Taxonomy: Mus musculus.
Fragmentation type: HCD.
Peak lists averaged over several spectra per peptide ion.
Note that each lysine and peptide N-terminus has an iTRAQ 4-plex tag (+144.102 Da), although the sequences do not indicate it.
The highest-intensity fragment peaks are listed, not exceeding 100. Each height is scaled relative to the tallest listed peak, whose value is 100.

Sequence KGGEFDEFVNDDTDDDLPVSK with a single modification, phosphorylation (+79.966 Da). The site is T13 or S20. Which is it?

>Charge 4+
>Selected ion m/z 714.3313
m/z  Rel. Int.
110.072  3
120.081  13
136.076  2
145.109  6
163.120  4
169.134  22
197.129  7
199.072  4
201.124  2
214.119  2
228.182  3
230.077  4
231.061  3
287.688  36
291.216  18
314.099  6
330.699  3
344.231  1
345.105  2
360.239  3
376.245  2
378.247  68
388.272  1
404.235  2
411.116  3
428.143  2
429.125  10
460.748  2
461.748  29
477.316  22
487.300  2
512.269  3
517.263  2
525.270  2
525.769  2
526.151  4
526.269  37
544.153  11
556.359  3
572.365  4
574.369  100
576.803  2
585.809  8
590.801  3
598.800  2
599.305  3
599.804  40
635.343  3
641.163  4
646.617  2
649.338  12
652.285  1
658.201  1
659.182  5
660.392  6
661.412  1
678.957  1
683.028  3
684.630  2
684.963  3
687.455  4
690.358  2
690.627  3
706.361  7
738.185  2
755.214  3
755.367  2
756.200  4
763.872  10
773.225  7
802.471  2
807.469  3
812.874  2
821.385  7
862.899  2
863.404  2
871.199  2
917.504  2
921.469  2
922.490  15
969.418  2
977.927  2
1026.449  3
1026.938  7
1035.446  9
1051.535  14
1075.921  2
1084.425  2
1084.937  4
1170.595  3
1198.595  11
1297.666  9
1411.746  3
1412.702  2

The modification resides on T13; written in full, KGGEFDEFVNDDT[Phospho]DDDLPVSK. For y4(2+) at 287.688, y2 at 378.247 and y4 at 574.369, T13 gives a match and placement on S20 gives none.

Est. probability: 99%
Labelled peaks:
y1 291.216
y2 378.247
y3 477.316
y4 574.369
y4(2+) 287.688
y5 687.455
y5(2+) 344.231
y6 802.471
y7 917.504
b4 660.392
b4(2+) 330.699
b5 807.469
b5(2+) 404.235
b6 922.490
b6(2+) 461.748
b7 1051.535
b7(2+) 526.269
b8 1198.595
b8(2+) 599.804
b9 1297.666
b9(2+) 649.338
b10(2+) 706.361
b11(2+) 763.872
b12(2+) 821.385
b14(2+) 969.418
b16(2+) 1084.425
y2-H2O 360.239
y4-H2O 556.359
b7-H2O(2+) 517.263
b8-H2O(2+) 590.801
b11-NH3(2+) 755.367
b12-NH3(2+) 812.874
b13-H3PO4(2+) 862.899
b15-H3PO4(2+) 977.927
b16-H3PO4(2+) 1035.446
b16-NH3(2+) 1075.921
a8 1170.595
PV-CO internal 169.134
PV internal 197.129
VN internal 214.119
ND internal 230.077
DD internal 231.061
NDD internal 345.105
imm F 120.081
intact tag 145.109
b13-H3PO4(2+) isotope 863.404
b16(2+) isotope 1084.937